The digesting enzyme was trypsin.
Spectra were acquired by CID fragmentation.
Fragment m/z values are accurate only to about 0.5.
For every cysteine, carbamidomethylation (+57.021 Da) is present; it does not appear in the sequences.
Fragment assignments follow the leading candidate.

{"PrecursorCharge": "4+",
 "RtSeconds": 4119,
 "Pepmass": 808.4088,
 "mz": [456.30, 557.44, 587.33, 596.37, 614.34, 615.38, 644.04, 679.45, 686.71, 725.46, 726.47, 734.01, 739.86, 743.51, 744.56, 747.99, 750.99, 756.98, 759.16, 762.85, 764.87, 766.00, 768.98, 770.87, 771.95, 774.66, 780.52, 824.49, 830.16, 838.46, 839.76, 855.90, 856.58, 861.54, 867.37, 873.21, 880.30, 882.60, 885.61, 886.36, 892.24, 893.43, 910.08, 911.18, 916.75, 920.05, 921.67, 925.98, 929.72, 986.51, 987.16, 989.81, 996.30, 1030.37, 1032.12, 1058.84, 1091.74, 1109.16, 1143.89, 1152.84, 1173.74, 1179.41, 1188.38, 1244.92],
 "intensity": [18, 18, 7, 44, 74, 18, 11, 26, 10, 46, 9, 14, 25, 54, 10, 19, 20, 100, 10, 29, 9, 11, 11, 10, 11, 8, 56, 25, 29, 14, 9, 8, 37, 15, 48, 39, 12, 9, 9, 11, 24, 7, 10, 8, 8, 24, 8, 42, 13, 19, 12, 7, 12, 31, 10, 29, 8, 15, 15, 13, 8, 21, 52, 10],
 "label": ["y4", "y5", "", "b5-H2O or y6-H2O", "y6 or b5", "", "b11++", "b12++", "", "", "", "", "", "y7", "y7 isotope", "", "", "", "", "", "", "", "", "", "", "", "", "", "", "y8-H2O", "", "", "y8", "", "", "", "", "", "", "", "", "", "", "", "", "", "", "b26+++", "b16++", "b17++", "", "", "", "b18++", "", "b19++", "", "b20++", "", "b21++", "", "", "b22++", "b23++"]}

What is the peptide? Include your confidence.
AWIDKAEEVMLAEENKNSGTSALEGTPLAR
Confidence: 99%

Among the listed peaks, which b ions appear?
b11, b12, b16, b17, b18, b19, b20, b21, b22, b23 and b26.

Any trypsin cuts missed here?
n = 2; after K5 and K16.

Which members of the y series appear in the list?
y4, y5, y7 and y8.

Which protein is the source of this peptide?
Voltage-dependent R-type calcium channel subunit alpha (Cacna1e, A0A8I5ZMA4, Rattus norvegicus), residues 532 to 561.